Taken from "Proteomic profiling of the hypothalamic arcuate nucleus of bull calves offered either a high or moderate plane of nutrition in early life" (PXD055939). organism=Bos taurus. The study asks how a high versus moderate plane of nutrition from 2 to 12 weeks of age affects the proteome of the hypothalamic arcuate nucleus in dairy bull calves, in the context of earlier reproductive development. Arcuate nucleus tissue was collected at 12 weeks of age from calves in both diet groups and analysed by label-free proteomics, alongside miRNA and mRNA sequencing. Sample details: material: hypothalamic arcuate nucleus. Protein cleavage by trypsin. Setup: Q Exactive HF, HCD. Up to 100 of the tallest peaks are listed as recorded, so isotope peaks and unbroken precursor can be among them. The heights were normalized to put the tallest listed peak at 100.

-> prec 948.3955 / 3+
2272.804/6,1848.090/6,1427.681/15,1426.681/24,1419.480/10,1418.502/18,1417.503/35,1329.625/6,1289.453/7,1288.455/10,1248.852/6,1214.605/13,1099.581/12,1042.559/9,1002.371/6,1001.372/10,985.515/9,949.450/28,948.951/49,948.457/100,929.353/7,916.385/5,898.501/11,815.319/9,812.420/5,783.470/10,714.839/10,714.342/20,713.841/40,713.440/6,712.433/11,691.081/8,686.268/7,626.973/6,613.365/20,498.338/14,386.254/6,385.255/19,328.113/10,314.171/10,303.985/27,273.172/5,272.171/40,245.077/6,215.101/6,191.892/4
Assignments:
272.171	y2+
385.255	y3+
498.338	y4+
613.365	y5+
712.433	y6+
783.470	y7+
898.501	y8+
985.515	y9+
1042.559	y10+
1099.581	y11+
1214.605	y12+
1329.625	y13+
1426.681	y14+
713.841	y14++
686.268	b7+
815.319	b8+
1001.372	b10+
1288.455	b13+
1417.503	b14+
215.101	VD internal
245.077	DE internal
328.113	PDD internal
273.172	y2+ iso1
713.440	y6+ iso1
714.342	y14++ iso1
714.839	y14++ iso2
1002.371	b10+ iso1
1289.453	b13+ iso1
1418.502	b14+ iso1
1427.681	y14+ iso1
Plausible peptides:
1. HSTSGTDEGEDGDEPDDGGSDAVDLLPR (99%)
PTMs: none
Bonds covered: 17 of 27
Protein match: Cytoskeleton-associated protein 5 (CKAP5, A0AAA9T894)
Residues: 827-854
Taxon: Bos taurus
Neutral mass: 2842.165 Da